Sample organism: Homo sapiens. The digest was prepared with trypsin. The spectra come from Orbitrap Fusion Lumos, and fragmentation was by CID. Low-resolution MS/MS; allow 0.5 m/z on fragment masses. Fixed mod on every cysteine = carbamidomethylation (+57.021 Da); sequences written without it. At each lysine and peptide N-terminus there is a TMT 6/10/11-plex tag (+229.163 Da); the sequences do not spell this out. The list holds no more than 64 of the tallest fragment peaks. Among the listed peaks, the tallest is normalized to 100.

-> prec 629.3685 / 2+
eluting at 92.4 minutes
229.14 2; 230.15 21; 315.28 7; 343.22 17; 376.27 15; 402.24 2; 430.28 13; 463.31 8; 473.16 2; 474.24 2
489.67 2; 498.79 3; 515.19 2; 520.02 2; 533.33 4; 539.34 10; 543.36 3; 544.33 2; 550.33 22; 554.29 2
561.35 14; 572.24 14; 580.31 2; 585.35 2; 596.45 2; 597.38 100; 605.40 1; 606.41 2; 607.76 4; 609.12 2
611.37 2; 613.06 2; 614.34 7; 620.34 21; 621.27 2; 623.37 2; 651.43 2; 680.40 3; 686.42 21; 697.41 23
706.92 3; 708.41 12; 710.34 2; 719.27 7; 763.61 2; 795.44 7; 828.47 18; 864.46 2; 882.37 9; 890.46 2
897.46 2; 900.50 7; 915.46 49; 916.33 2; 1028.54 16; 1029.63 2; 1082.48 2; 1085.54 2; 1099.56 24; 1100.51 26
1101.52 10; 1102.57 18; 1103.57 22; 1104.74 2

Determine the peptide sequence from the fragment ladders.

Precursor at m/z 629.3685 and 2+, hence neutral mass 1256.722 Da.

y fragments, read from the C-terminus, starting with one water and one proton (19.018):
y1 376.27: +357.25 = K(+229.16)
y2 463.31: +87.04 = S
y3 550.33: +87.02 = S
y4 697.41: +147.08 = F
y5 828.47: +131.06 = M
y6 915.46: +86.99 = S
Last y ion to MH+: 342.27 = L/I with the terminal +229.16

b ladder (N-terminus first), start = proton (1.007):
b1 343.22: +342.21 = L/I with the terminal +229.16
b2 430.28: +87.06 = S
b3 561.35: +131.07 = M
b4 708.41: +147.06 = F
b5 795.44: +87.03 = S
b6 882.37: +86.93 = S
Mass difference, last b ion to MH+ minus H2O: 357.35 = K(+229.16)

matched_peptide = LSMFSSK; calculated_mass = 1256.720 Da. The mass differences alone cannot distinguish L from I.

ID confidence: high
Annotation:
a1: 315.28
b1: 343.22
y1: 376.27
b2: 430.28
y2: 463.31
b3-H2O: 543.36
y3: 550.33
b3: 561.35
p-H2O 2+: 620.34
y4: 697.41
b4: 708.41
b5: 795.44
y5: 828.47
b6-H2O: 864.46
b6: 882.37
y6-H2O: 897.46
y6: 915.46
y6 isotope: 916.33